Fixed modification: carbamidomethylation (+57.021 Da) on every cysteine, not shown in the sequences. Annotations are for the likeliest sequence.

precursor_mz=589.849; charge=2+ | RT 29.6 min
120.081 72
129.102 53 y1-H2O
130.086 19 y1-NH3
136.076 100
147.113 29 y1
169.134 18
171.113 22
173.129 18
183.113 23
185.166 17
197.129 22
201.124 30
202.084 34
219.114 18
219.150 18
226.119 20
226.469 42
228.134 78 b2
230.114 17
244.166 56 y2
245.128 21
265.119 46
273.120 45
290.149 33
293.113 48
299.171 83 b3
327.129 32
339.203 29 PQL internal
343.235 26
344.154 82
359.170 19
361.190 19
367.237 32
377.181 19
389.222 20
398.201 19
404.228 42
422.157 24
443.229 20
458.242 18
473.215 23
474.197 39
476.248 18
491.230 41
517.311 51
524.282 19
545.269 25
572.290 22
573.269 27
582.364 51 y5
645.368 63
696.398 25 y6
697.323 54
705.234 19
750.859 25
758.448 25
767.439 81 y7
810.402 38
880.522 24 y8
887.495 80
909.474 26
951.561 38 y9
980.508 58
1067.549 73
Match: INAIANPQLPK
Estimated confidence: very high, 99%
Modified residues: none; Elemental formula: C53H91N15O15; Monoisotopic mass: 1177.6819 Da; Bond coverage: 7 of 10; Neutral mass: 1177.683 Da; Order not fixed by the main ion series: I1-N2, P7-L9

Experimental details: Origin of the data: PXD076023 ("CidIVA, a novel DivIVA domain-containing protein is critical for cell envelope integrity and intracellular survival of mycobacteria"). Proteolysis: trypsin. Instrument = orbitrap; fragmentation = HCD.